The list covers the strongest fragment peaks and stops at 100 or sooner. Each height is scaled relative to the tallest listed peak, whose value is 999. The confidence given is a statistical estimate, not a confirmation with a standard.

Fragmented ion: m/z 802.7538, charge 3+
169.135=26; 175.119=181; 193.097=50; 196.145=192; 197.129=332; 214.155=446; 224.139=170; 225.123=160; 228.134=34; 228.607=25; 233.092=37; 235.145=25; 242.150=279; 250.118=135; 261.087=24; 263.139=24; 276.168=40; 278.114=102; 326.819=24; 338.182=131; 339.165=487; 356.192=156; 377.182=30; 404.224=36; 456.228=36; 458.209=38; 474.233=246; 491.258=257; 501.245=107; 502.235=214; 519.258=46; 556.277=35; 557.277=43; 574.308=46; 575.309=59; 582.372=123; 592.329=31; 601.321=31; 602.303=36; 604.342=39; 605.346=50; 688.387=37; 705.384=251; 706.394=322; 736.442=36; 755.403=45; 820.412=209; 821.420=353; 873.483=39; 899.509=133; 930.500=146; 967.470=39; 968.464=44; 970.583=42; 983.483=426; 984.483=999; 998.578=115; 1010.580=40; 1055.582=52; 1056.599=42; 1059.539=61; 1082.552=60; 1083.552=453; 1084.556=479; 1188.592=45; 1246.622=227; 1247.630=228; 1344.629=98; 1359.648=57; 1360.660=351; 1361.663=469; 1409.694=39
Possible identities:
1. RLIGAAPGYVGYEEGGQLTEAVR [90%]
Formula: C106H168N30O34
Monoisotopic mass: 2405.2339 Da
Protein: Chaperone protein ClpB (clpB, P71404)
Specificity: one end was not made by the enzyme
Residues the ladder does not order: R1-A6, P7-G8, G16-Q17, T19-V22
Annotation:
y1: 175.119
y5: 575.309
b6: 582.372
b12-NH3^2: 601.321
y6: 688.387
b8: 736.442
y8: 873.483
b9: 899.509
y9: 930.500
a10: 970.583
b10: 998.578
b11: 1055.582
y10: 1059.539
y11: 1188.592

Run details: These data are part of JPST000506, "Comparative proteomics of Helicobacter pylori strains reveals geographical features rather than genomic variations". Sample conditions: organism: Helicobacter pylori. The proteins underwent trypsin digestion.